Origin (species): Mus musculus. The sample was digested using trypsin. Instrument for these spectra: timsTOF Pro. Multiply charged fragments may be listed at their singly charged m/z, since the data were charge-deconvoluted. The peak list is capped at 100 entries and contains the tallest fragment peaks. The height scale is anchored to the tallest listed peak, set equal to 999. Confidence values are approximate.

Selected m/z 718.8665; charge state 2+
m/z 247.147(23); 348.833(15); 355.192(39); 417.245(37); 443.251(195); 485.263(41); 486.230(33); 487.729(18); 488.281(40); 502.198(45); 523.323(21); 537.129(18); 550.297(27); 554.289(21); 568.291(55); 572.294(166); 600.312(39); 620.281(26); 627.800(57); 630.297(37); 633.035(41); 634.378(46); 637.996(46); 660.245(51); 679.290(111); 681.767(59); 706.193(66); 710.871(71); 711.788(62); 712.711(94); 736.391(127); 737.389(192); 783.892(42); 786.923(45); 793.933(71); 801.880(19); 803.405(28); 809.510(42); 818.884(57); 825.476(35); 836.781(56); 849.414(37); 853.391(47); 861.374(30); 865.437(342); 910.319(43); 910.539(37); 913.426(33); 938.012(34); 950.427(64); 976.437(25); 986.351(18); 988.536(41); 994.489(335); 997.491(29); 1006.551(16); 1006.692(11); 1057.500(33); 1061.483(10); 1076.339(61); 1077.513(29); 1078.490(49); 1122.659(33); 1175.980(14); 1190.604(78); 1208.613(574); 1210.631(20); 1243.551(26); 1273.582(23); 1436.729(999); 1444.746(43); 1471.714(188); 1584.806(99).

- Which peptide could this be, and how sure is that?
  DLK(hib)EEFTEALR (prob. 0.90)

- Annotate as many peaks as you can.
  443.251: b3, 488.281: y4, 554.289: b4-H2O, 572.294: b4, 736.391: y6, 865.437: y7, 994.489: y8, 1061.483: b8-NH3, 1078.490: b8, 1190.604: y9-H2O, 1208.613: y9, 1436.729: parent

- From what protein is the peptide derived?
  Tripeptidyl-peptidase 2 (Tpp2, Q64514), residues 1029 to 1039.

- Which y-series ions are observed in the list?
  y4, y6, y7, y8 and y9.